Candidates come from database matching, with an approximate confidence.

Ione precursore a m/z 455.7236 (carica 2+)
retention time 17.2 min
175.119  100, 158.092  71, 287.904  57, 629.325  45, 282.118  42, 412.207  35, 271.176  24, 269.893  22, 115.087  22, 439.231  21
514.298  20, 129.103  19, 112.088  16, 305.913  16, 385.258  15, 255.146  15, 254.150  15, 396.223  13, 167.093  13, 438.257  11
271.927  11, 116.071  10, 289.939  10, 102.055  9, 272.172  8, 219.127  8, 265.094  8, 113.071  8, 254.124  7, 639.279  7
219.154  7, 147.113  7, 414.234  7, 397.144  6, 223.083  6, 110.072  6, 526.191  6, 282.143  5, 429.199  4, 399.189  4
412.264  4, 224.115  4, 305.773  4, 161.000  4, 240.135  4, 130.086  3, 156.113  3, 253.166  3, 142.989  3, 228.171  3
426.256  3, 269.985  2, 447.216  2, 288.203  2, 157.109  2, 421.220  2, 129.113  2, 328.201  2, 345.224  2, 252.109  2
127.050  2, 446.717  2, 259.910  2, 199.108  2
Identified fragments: 175.119 y1, 272.172 y2, 385.258 y3, 514.298 y4, 629.325 y5, 412.207 y6^2, 282.118 b2, 397.144 b3, 526.191 b4, 639.279 b5, 157.109 y1-H2O, 158.092 y1-NH3, 255.146 y2-NH3, 254.124 a2, 446.717 precursor-H2O^2, 447.216 precursor-NH3^2, 102.055 imm. E, 110.072 imm. H, 112.088 imm. R-NH3, 129.113 imm. R
Peptide call: SH(cam)DELPR [favoured] / (cam)-SHDELPR [outside chance]
Observed mass: 909.433 Da

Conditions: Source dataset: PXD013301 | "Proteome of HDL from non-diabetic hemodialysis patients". This sample is of Homo sapiens origin. The study characterises the protein composition of HDL particles isolated from plasma of non-diabetic hemodialysis patients and compares it with HDL from healthy potential kidney donors. Label-free quantification identifies HDL proteins that are more or less abundant in hemodialysis patients. Recorded for this sample: material: HDL from plasma; clinical group: hemodialysis, non-diabetic. The peptides come from proteins digested with trypsin. The mass spectrometer was Q Exactive.